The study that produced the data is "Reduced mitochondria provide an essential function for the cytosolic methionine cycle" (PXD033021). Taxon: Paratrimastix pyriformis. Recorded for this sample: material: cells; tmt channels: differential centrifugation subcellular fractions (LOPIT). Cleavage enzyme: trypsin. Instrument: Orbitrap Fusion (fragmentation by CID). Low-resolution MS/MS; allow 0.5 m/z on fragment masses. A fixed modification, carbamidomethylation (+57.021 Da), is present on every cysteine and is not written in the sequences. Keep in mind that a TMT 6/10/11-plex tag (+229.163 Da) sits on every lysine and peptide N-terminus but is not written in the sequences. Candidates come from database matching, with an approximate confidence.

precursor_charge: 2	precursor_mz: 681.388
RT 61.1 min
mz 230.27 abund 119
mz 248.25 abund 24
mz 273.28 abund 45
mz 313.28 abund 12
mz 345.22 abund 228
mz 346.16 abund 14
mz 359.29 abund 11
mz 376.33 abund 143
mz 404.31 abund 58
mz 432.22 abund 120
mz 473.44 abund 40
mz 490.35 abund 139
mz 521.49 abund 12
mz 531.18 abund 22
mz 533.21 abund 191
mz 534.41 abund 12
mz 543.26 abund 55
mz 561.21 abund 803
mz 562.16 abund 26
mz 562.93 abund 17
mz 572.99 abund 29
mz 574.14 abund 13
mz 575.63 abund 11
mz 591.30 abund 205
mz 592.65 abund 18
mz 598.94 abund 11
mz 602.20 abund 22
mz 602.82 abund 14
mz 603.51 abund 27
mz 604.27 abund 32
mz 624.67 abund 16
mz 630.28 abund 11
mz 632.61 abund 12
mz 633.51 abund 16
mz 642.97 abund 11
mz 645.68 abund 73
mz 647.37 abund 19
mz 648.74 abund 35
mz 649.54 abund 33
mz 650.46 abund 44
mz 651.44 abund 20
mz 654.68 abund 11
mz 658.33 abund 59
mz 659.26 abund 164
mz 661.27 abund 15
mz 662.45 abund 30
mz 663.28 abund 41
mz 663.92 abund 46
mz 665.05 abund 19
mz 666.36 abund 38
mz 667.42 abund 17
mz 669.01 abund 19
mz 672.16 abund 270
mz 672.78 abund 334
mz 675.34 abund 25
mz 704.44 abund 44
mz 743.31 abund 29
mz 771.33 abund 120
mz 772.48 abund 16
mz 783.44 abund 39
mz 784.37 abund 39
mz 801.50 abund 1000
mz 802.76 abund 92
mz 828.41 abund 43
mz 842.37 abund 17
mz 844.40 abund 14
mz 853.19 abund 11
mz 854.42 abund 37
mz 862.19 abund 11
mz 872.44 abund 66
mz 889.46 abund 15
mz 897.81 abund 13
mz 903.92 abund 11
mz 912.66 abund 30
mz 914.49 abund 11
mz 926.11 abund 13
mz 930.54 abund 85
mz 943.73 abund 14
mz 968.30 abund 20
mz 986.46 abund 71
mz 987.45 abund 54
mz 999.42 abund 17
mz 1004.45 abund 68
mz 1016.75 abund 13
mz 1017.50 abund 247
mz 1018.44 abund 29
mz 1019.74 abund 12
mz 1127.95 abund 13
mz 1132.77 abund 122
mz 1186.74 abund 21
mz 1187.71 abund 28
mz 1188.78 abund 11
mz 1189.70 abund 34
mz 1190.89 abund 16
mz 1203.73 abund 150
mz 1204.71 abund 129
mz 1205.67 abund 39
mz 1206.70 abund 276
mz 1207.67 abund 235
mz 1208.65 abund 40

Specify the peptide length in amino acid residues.
It contains 8 residues.

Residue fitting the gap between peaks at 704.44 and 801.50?
Gap 97.06: proline (P), residue mass 97.05.

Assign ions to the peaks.
b1 345.22
y1 376.33
a2 404.31
b2 432.22
y2 490.35
a3 533.21
b3-H2O 543.26
b3 561.21
b3 iso1 562.16
y3 591.30
b4 658.33
p-H2O(2+) 672.78
y4 704.44
b5 771.33
b5 iso1 772.48
y5-H2O 783.44
y5 801.50
b6-H2O 854.42
b6 872.44
y6 930.54
b7 986.46
b7 iso1 987.45
y7 1017.50
y7 iso1 1018.44

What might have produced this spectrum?
DSEPLTNK [0.99]

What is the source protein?
Trafficking protein particle complex subunit (PAPYR_1562, A0ABQ8URW5), residues 117 to 124.

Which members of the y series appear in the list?
y1, y2, y3, y4, y5, y6 and y7.

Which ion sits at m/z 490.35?
m/z: 490.35 | Ion: y2 | Description: the last 2 residues (NK), charge 1+